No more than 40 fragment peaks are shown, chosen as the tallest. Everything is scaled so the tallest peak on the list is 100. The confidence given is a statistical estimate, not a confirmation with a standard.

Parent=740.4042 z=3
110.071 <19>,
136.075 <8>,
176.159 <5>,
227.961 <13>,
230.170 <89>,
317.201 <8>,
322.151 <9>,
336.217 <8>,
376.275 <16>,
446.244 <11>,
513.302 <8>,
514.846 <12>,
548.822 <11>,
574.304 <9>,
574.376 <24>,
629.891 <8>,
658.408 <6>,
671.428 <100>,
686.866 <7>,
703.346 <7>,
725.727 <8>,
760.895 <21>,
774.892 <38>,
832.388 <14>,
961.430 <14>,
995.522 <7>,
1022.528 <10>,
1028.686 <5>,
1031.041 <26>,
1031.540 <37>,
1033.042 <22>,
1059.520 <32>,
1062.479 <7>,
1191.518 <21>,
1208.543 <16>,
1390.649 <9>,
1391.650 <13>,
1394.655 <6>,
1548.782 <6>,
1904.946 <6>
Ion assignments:
  376.275 y1 +K[+229.1629]
  574.376 y3 +PT
  671.428 y4 +P
  336.217 y4++
  1028.686 y5 +K[+229.1629]
  514.846 y5++
  629.891 y7++ +TE
  317.201 b1 +[+229.1629]-S
  446.244 b2 +E
  574.304 b3 +Q
  703.346 b4 +E
  832.388 b5 +E
  961.430 b6 +E
  1062.479 b7 +T
  1191.518 b8 +E
  1548.782 b9 +K[+229.1629]
  774.892 b9++
  230.170 whole tag
Hits:
  [+229.1629]-SEQEEETEK[+229.1629]PPTK[+229.1629]: near certain
Monoisotopic mass: 2218.1937 Da; Precursor mass error: -1.3 ppm; Explained intensity: 57%; Bonds covered: 11 of 12; From protein: PAN2-PAN3 deadenylation complex catalytic subunit PAN2 (PAN2, A1Z7K9); Residues: 869-881; Species: Drosophila melanogaster; Observed mass: 2218.191 Da; Residues the ladder does not order: P11-T12

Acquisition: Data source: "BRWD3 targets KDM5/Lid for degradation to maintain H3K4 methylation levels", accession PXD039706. Organism: Drosophila melanogaster. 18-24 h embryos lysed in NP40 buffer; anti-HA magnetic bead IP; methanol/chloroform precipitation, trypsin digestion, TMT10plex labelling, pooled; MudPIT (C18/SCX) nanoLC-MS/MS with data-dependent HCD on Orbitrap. Experimental condition: material: embryos; time: 18-24 h after egg laying; extract: anti-HA immunoprecipitation; mixed conditions: BRWD3-HA IP and Oregon-R control IP, 3 replicates each. Protease used: trypsin. Instrument: Orbitrap Fusion; fragmentation: HCD.